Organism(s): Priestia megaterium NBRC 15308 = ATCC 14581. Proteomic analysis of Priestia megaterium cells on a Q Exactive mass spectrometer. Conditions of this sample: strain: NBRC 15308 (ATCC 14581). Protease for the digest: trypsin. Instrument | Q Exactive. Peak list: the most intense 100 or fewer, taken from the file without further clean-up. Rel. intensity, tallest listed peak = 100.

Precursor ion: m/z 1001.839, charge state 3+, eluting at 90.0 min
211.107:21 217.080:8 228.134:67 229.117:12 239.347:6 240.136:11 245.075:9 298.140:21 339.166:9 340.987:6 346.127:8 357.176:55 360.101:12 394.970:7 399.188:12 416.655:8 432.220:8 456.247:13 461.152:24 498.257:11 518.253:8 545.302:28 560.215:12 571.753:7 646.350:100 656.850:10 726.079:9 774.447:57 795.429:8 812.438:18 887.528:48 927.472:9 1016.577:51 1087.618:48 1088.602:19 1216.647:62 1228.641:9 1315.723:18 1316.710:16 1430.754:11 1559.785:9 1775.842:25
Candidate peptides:
1. NLEVEKVDTTVTDEDVEAELKTLQER - very high, 99%
PTMs: none; Molecular formula: C126H211N33O51; Theoretical neutral mass: 3002.4932 Da; Bonds covered: 17 of 25; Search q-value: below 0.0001; Species: Priestia megaterium; Observed mass: 3002.495 Da
Explained peaks: 211.107 (b_2-NH3+); 217.080 (int DT); 228.134 (b_2+); 229.117 (int EV); 245.075 (int DE); 339.166 (b_3-H2O+); 346.127 (int TDE); 357.176 (b_3+); 360.101 (int DED); 432.220 (y_3+); 456.247 (b_4+); 461.152 (int TDED); 545.302 (y_4+); 646.350 (y_5+); 774.447 (y_6+); 795.429 (b_7-NH3+); 812.438 (b_7+); 887.528 (y_7+); 927.472 (b_8+); 1016.577 (y_8+); 1087.618 (y_9+); 1216.647 (y_10+); 1228.641 (b_11+); 1315.723 (y_11+); 1430.754 (y_12+); 1559.785 (y_13+); 1775.842 (y_15+)